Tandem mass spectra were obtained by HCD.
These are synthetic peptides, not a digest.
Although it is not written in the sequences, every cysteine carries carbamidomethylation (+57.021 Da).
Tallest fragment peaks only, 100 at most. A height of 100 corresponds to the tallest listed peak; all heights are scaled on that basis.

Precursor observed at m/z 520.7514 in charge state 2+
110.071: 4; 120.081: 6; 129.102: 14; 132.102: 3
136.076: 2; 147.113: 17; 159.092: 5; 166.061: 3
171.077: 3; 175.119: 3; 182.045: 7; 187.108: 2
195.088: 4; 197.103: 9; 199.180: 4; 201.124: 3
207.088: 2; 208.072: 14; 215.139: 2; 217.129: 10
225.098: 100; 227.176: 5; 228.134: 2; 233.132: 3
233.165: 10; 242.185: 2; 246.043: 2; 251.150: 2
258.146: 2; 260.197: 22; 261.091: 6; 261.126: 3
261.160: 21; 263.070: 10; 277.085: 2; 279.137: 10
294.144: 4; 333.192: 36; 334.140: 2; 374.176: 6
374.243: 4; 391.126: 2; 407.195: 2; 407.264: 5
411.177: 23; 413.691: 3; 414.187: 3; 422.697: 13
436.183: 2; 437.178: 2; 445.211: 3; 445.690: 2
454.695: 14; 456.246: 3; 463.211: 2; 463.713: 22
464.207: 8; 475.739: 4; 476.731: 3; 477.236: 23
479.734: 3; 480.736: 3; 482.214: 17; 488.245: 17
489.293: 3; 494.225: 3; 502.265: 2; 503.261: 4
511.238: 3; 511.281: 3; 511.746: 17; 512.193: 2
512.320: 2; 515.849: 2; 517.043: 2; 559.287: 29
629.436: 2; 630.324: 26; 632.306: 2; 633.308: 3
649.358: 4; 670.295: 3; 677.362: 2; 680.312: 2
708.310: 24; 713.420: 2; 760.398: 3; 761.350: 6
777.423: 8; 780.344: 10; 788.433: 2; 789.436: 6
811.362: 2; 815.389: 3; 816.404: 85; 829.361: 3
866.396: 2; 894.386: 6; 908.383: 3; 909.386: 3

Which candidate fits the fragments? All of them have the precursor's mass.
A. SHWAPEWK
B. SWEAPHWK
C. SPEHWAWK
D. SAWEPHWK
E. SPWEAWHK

Candidate A. Per candidate, the matched b and y ions number 11 for A, 5 for B, 5 for C, 5 for D and 3 for E.

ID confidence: 99%
Peaks accounted for:
mz,ion
110.071,immonium H
129.102,y1-H2O
147.113,y1
159.092,immonium W
197.103,a2
207.088,b2-H2O
225.098,b2
333.192,y2
411.177,b3
445.211,y3-NH3
464.207,b4-H2O
477.236,y7++
482.214,b4
511.746,parent-H2O++
559.287,y4
630.324,y5
680.312,a6
708.310,b6
816.404,y6
866.396,a7
894.386,b7